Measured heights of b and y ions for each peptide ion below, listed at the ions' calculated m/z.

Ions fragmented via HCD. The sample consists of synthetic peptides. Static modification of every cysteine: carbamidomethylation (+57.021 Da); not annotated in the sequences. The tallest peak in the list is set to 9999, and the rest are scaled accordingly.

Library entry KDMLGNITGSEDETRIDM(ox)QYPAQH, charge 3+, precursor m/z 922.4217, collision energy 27
m/z 156.077 intensiteit 9999 y(1)+
m/z 244.129 intensiteit 1165 b(2)+
m/z 284.135 intensiteit 1095 y(2)+
m/z 355.172 intensiteit 627 y(3)+
m/z 375.170 intensiteit 655 b(3)+
m/z 452.225 intensiteit 5815 y(4)+
m/z 488.254 intensiteit 1077 b(4)+
m/z 545.275 intensiteit 425 b(5)+
m/z 615.289 intensiteit 1025 y(5)+
m/z 659.318 intensiteit 495 b(6)+
m/z 688.325 intensiteit 873 y(11)++
m/z 752.846 intensiteit 735 y(12)++
m/z 772.402 intensiteit 1247 b(7)+
m/z 824.386 intensiteit 450 b(15)++
m/z 873.450 intensiteit 668 b(8)+
m/z 880.928 intensiteit 272 b(16)++
m/z 890.383 intensiteit 836 y(7)+
m/z 918.397 intensiteit 241 y(15)++
m/z 930.471 intensiteit 301 b(9)+
m/z 938.441 intensiteit 1738 b(17)++
m/z 946.908 intensiteit 1348 y(16)++
m/z 997.431 intensiteit 2627 y(17)++
m/z 1005.409 intensiteit 197 y(8)+
m/z 1011.959 intensiteit 446 b(18)++
m/z 1053.974 intensiteit 931 y(18)++
m/z 1075.988 intensiteit 1581 b(19)++
m/z 1110.995 intensiteit 479 y(19)++
m/z 1139.506 intensiteit 2312 y(20)++
m/z 1157.520 intensiteit 4453 b(20)++
m/z 1196.048 intensiteit 626 y(21)++
m/z 1241.565 intensiteit 1280 b(22)++
m/z 1261.568 intensiteit 912 y(22)++
m/z 1261.573 intensiteit 912 b(12)+
m/z 1305.594 intensiteit 2597 b(23)++
m/z 1319.081 intensiteit 676 y(23)++

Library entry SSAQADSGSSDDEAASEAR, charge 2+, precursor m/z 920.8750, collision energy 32
m/z 175.071 intensiteit 1587 b(2)+
m/z 175.119 intensiteit 1036 y(1)+
m/z 246.108 intensiteit 1315 b(3)+
m/z 246.156 intensiteit 3210 y(2)+
m/z 374.167 intensiteit 2088 b(4)+
m/z 375.199 intensiteit 696 y(3)+
m/z 445.204 intensiteit 1642 b(5)+
m/z 462.231 intensiteit 2820 y(4)+
m/z 533.268 intensiteit 2768 y(5)+
m/z 604.305 intensiteit 3396 y(6)+
m/z 733.348 intensiteit 3586 y(7)+
m/z 848.374 intensiteit 2888 y(8)+
m/z 963.401 intensiteit 2707 y(9)+
m/z 1050.433 intensiteit 5014 y(10)+
m/z 1137.465 intensiteit 3327 y(11)+
m/z 1194.487 intensiteit 9965 y(12)+
m/z 1281.519 intensiteit 9999 y(13)+
m/z 1379.519 intensiteit 896 b(15)+
m/z 1396.546 intensiteit 9945 y(14)+
m/z 1467.583 intensiteit 9296 y(15)+

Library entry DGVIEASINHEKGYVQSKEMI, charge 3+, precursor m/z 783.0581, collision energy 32
m/z 132.102 intensiteit 1301 y(1)+
m/z 173.056 intensiteit 1697 b(2)+
m/z 263.142 intensiteit 565 y(2)+
m/z 272.124 intensiteit 9999 b(3)+
m/z 514.251 intensiteit 472 b(5)+
m/z 520.280 intensiteit 988 y(4)+
m/z 607.312 intensiteit 1333 y(5)+
m/z 724.864 intensiteit 538 y(12)++
m/z 735.371 intensiteit 1047 y(6)+
m/z 781.885 intensiteit 548 y(13)++
m/z 834.439 intensiteit 615 y(7)+
m/z 881.943 intensiteit 1104 y(15)++
m/z 899.447 intensiteit 505 b(9)+
m/z 917.462 intensiteit 2286 y(16)++
m/z 981.983 intensiteit 2095 y(17)++
m/z 1038.525 intensiteit 1774 y(18)++
m/z 1054.524 intensiteit 484 y(9)+
m/z 1182.619 intensiteit 297 y(10)+

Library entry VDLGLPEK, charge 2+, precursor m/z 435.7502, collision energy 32
m/z 147.113 intensiteit 1047 y(1)+
m/z 215.103 intensiteit 2254 b(2)+
m/z 243.650 intensiteit 11 y(4)++
m/z 272.160 intensiteit 10 y(5)++
m/z 276.155 intensiteit 512 y(2)+
m/z 328.187 intensiteit 71 b(3)+
m/z 328.703 intensiteit 95 y(6)++
m/z 373.208 intensiteit 9999 y(3)+
m/z 385.208 intensiteit 127 b(4)+
m/z 386.216 intensiteit 19 y(7)++
m/z 486.292 intensiteit 602 y(4)+
m/z 498.292 intensiteit 22 b(5)+
m/z 543.314 intensiteit 2223 y(5)+
m/z 656.398 intensiteit 2773 y(6)+
m/z 771.425 intensiteit 2397 y(7)+

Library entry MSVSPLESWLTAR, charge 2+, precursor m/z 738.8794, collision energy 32
m/z 175.119 intensiteit 622 y(1)+
m/z 219.080 intensiteit 2976 b(2)+
m/z 246.156 intensiteit 421 y(2)+
m/z 318.148 intensiteit 1174 b(3)+
m/z 347.204 intensiteit 1104 y(3)+
m/z 405.180 intensiteit 1528 b(4)+
m/z 460.288 intensiteit 904 y(4)+
m/z 488.267 intensiteit 100 y(8)++
m/z 502.233 intensiteit 118 b(5)+
m/z 536.793 intensiteit 4045 y(9)++
m/z 580.309 intensiteit 1334 y(10)++
m/z 615.317 intensiteit 56 b(6)+
m/z 629.843 intensiteit 21 y(11)++
m/z 646.367 intensiteit 965 y(5)+
m/z 673.359 intensiteit 37 y(12)++
m/z 733.399 intensiteit 2959 y(6)+
m/z 744.360 intensiteit 62 b(7)+
m/z 862.442 intensiteit 2732 y(7)+
m/z 975.526 intensiteit 1503 y(8)+
m/z 1072.579 intensiteit 9999 y(9)+
m/z 1159.611 intensiteit 4624 y(10)+
m/z 1258.679 intensiteit 728 y(11)+
m/z 1345.711 intensiteit 530 y(12)+

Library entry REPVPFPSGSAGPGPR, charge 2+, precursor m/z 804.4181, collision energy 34
m/z 175.119 intensiteit 1810 y(1)+
m/z 272.172 intensiteit 692 y(2)+
m/z 286.151 intensiteit 4426 b(2)+
m/z 329.193 intensiteit 131 y(3)+
m/z 426.246 intensiteit 1127 y(4)+
m/z 441.725 intensiteit 1057 y(10)++
m/z 482.272 intensiteit 3134 b(4)+
m/z 483.267 intensiteit 1041 y(5)+
m/z 554.305 intensiteit 528 y(6)+
m/z 563.786 intensiteit 249 y(12)++
m/z 579.325 intensiteit 151 b(5)+
m/z 641.337 intensiteit 169 y(7)+
m/z 726.393 intensiteit 2663 b(6)+
m/z 785.390 intensiteit 648 y(9)+
m/z 882.443 intensiteit 4707 y(10)+
m/z 910.478 intensiteit 193 b(8)+
m/z 967.500 intensiteit 234 b(9)+
m/z 1029.511 intensiteit 914 y(11)+
m/z 1054.532 intensiteit 664 b(10)+
m/z 1125.569 intensiteit 1103 b(11)+
m/z 1126.564 intensiteit 9999 y(12)+
m/z 1182.590 intensiteit 3266 b(12)+
m/z 1225.632 intensiteit 528 y(13)+
m/z 1322.685 intensiteit 8695 y(14)+
m/z 1336.664 intensiteit 1532 b(14)+
m/z 1433.717 intensiteit 896 b(15)+
m/z 1451.728 intensiteit 2671 y(15)+

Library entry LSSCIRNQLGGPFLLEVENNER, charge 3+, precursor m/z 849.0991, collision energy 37
m/z 175.119 intensiteit 6962 y(1)+
m/z 201.123 intensiteit 3127 b(2)+
m/z 304.162 intensiteit 1140 y(2)+
m/z 532.247 intensiteit 3706 y(4)+
m/z 661.290 intensiteit 4357 y(5)+
m/z 760.358 intensiteit 9027 y(6)+
m/z 831.414 intensiteit 1476 b(7)+
m/z 889.401 intensiteit 9438 y(7)+
m/z 959.473 intensiteit 2939 b(8)+
m/z 1002.485 intensiteit 9999 y(8)+
m/z 1072.557 intensiteit 2065 b(9)+
m/z 1115.569 intensiteit 4877 y(9)+
m/z 1129.571 intensiteit 2464 y(19)++
m/z 1129.578 intensiteit 2464 b(10)+
m/z 1186.600 intensiteit 5624 b(11)+
m/z 1216.603 intensiteit 1462 y(21)++
m/z 1430.721 intensiteit 1614 b(13)+

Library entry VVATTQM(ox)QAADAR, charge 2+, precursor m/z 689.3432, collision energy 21
m/z 175.119 intensiteit 1771 y(1)+
m/z 199.144 intensiteit 3693 b(2)+
m/z 246.156 intensiteit 3357 y(2)+
m/z 270.181 intensiteit 2256 b(3)+
m/z 361.183 intensiteit 4563 y(3)+
m/z 371.229 intensiteit 1500 b(4)+
m/z 432.220 intensiteit 1864 y(4)+
m/z 453.709 intensiteit 738 y(8)++
m/z 503.257 intensiteit 1509 y(5)+
m/z 504.232 intensiteit 841 y(9)++
m/z 554.756 intensiteit 4880 y(10)++
m/z 590.275 intensiteit 9999 y(11)++
m/z 600.335 intensiteit 749 b(6)+
m/z 631.316 intensiteit 1611 y(6)+
m/z 639.809 intensiteit 1035 y(12)++
m/z 778.351 intensiteit 2798 y(7)+
m/z 875.429 intensiteit 913 b(8)+
m/z 906.410 intensiteit 2484 y(8)+
m/z 946.466 intensiteit 1297 b(9)+
m/z 1007.457 intensiteit 3308 y(9)+
m/z 1017.503 intensiteit 2641 b(10)+
m/z 1108.505 intensiteit 2580 y(10)+
m/z 1132.530 intensiteit 1576 b(11)+
m/z 1179.542 intensiteit 3879 y(11)+

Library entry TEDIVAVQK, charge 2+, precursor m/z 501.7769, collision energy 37
m/z 147.113 intensiteit 1922 y(1)+
m/z 223.142 intensiteit 33 y(4)++
m/z 231.098 intensiteit 9955 b(2)+
m/z 272.676 intensiteit 26 y(5)++
m/z 275.171 intensiteit 6655 y(2)+
m/z 346.124 intensiteit 9999 b(3)+
m/z 374.240 intensiteit 5312 y(3)+
m/z 445.277 intensiteit 7450 y(4)+
m/z 459.209 intensiteit 415 b(4)+
m/z 544.345 intensiteit 5014 y(5)+
m/z 558.277 intensiteit 110 b(5)+
m/z 629.314 intensiteit 75 b(6)+
m/z 657.429 intensiteit 1528 y(6)+
m/z 772.456 intensiteit 3383 y(7)+
m/z 901.499 intensiteit 358 y(8)+

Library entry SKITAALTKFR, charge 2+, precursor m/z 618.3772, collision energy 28
m/z 175.119 intensiteit 953 y(1)+
m/z 216.134 intensiteit 7123 b(2)+
m/z 322.187 intensiteit 569 y(2)+
m/z 329.218 intensiteit 4150 b(3)+
m/z 368.229 intensiteit 109 y(6)++
m/z 403.748 intensiteit 273 y(7)++
m/z 430.266 intensiteit 1175 b(4)+
m/z 450.282 intensiteit 594 y(3)+
m/z 454.272 intensiteit 773 y(8)++
m/z 501.303 intensiteit 1212 b(5)+
m/z 510.814 intensiteit 3767 y(9)++
m/z 551.330 intensiteit 1661 y(4)+
m/z 572.340 intensiteit 759 b(6)+
m/z 574.861 intensiteit 1084 y(10)++
m/z 664.414 intensiteit 2209 y(5)+
m/z 685.424 intensiteit 454 b(7)+
m/z 735.451 intensiteit 3545 y(6)+
m/z 786.472 intensiteit 209 b(8)+
m/z 806.488 intensiteit 3967 y(7)+
m/z 907.536 intensiteit 9999 y(8)+
m/z 914.567 intensiteit 192 b(9)+
m/z 1020.620 intensiteit 6152 y(9)+
m/z 1061.635 intensiteit 166 b(10)+

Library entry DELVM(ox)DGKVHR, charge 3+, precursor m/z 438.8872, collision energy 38
m/z 156.593 intensiteit 148 y(2)++
m/z 175.119 intensiteit 9999 y(1)+
m/z 206.127 intensiteit 229 y(3)++
m/z 245.077 intensiteit 9999 b(2)+
m/z 270.174 intensiteit 404 y(4)++
m/z 298.685 intensiteit 4650 y(5)++
m/z 312.178 intensiteit 6679 y(2)+
m/z 356.198 intensiteit 2553 y(6)++
m/z 358.161 intensiteit 539 b(3)+
m/z 411.246 intensiteit 9062 y(3)+
m/z 429.716 intensiteit 8266 y(7)++
m/z 479.250 intensiteit 4030 y(8)++
m/z 535.792 intensiteit 654 y(9)++
m/z 539.341 intensiteit 1632 y(4)+
m/z 596.363 intensiteit 9633 y(5)+
m/z 711.390 intensiteit 7885 y(6)+
m/z 858.425 intensiteit 2206 y(7)+
m/z 957.493 intensiteit 132 y(8)+